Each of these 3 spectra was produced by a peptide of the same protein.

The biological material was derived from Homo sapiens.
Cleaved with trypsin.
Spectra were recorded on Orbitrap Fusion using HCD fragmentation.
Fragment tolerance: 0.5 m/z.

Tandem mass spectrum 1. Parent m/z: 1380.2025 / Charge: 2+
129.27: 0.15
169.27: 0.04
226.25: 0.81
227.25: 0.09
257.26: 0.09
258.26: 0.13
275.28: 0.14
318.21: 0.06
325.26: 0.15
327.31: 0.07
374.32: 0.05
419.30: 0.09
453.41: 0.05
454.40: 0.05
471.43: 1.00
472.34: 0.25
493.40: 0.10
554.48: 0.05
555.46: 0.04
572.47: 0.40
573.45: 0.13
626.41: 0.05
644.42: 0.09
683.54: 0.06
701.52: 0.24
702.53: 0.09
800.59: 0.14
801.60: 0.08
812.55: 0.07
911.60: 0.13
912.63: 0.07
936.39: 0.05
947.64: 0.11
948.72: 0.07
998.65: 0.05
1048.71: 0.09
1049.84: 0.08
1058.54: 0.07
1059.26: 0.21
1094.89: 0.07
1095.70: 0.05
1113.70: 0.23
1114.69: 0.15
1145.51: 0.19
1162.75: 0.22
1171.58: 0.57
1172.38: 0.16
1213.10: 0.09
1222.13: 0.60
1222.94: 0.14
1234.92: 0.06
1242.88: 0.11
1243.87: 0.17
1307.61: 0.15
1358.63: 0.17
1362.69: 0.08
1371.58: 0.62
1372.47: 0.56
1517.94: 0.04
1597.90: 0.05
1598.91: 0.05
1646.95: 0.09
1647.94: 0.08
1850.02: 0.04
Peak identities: 275.28 = y2, 374.32 = y3, 471.43 = y4, 572.47 = y5, 701.52 = y6, 800.59 = y7, 947.64 = y8, 1048.71 = y9, 1162.75 = y10, 1517.94 = y13, 1646.95 = y14, 1058.54 = y19 2+, 1171.58 = y21 2+, 1222.13 = y22 2+, 318.21 = b3, 419.30 = b4, 644.42 = b6, 812.55 = b8, 911.60 = b9, 998.65 = b10, 1113.70 = b11, 1597.90 = b15, 1094.89 = b20 2+, 129.27 = y1-H2O, 257.26 = y2-H2O, 258.26 = y2-NH3, 453.41 = y4-H2O, 454.40 = y4-NH3, 554.48 = y5-H2O, 683.54 = y6-H2O, 626.41 = b6-H2O, 1371.58 = precursor-H2O 2+, 472.34 = y4 M+1, 573.45 = y5 M+1, 702.53 = y6 M+1, 801.60 = y7 M+1, 912.63 = b9 M+1, 948.72 = y8 M+1, 1049.84 = y9 M+1, 1114.69 = b11 M+1, 1598.91 = b15 M+1, 1647.94 = y14 M+1
Plausible peptides:
* AMDTPKPAVSDEKNINTFVETPVQK	firm

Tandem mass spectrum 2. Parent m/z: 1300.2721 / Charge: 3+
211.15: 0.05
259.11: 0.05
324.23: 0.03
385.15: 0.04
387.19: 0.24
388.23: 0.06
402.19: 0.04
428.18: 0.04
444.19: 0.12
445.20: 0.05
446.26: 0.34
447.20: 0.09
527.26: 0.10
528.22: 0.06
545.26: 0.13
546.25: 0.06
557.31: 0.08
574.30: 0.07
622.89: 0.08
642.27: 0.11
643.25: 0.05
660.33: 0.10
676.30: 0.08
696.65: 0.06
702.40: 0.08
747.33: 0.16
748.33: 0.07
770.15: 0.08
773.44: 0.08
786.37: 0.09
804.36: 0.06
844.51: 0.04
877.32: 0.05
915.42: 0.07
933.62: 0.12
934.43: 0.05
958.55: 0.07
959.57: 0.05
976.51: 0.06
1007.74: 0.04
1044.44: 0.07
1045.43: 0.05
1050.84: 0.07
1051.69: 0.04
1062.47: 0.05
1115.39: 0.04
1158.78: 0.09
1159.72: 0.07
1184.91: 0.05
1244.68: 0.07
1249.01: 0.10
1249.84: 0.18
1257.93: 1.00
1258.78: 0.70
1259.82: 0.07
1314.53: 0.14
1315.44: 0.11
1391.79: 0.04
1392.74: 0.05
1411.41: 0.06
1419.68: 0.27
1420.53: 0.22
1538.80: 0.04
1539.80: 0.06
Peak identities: 446.26 = y4, 574.30 = y5, 702.40 = y6, 773.44 = y7, 844.51 = y8, 958.55 = y9, 1244.68 = y12, 1391.79 = y13, 1538.80 = y14, 770.15 = y14 2+, 933.62 = y18 2+, 1158.78 = y22 2+, 1257.93 = y24 2+, 1314.53 = y25 2+, 1419.68 = y27 2+, 259.11 = b2, 387.19 = b3, 444.19 = b4, 545.26 = b5, 660.33 = b6, 747.33 = b7, 804.36 = b8, 1062.47 = b10, 428.18 = y4-H2O, 557.31 = y5-NH3, 527.26 = b5-H2O, 642.27 = b6-H2O, 786.37 = b8-H2O, 915.42 = b9-H2O, 1044.44 = b10-H2O, 388.23 = b3 M+1, 447.20 = y4 M+1, 546.25 = b5 M+1, 748.33 = b7 M+1, 959.57 = y9 M+1
Plausible peptides:
* [Gln->pyro-Glu]-QFQGTDSGEEPLLPTSESFGGNVFFSAQNAAKQPSDK	firm

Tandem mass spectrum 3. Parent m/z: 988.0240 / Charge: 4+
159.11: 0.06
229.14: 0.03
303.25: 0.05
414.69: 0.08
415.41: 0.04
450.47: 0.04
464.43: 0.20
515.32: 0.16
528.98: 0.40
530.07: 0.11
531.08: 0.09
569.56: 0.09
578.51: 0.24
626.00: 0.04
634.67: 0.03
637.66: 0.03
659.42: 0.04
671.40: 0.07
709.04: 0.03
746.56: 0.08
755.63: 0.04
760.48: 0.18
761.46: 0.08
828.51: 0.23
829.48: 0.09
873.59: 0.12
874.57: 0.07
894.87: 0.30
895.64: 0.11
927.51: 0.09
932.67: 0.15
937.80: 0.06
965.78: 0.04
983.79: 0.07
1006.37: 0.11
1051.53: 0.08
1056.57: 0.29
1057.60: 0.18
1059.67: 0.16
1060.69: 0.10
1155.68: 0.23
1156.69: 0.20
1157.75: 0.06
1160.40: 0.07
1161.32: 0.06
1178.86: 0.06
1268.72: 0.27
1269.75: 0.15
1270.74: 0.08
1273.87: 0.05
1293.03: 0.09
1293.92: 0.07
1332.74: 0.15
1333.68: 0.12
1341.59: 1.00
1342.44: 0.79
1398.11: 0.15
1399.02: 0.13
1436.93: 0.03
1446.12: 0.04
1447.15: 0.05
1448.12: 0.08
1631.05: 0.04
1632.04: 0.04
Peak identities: 303.25 = y2, 659.42 = y5, 760.48 = y6, 873.59 = y7, 1059.67 = y8, 1273.87 = y10, 637.66 = y10 2+, 1631.05 = y13, 937.80 = y15 2+, 1006.37 = y16 2+, 1293.03 = y21 2+, 1341.59 = y22 2+, 894.87 = y22 3+, 1398.11 = y23 2+, 515.32 = b5, 828.51 = b8, 414.69 = b8 2+, 927.51 = b9, 464.43 = b9 2+, 1056.57 = b10, 528.98 = b10 2+, 1155.68 = b11, 578.51 = b11 2+, 1268.72 = b12, 1160.40 = b21 2+, 1436.93 = b26-H2O 2+, 983.79 = precursor-H2O 4+, 159.11 = immonium W, 761.46 = y6 M+1, 829.48 = b8 M+1, 874.57 = y7 M+1, 1057.60 = b10 M+1, 1060.69 = y8 M+1, 1156.69 = b11 M+1, 1269.75 = b12 M+1, 1632.04 = y13 M+1
Plausible peptides:
* TRGSIPTDVEVLPTETEIHNEPFLTLWLTQVERK	firm

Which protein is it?
Proliferation marker protein Ki-67 (MKI67, P46013).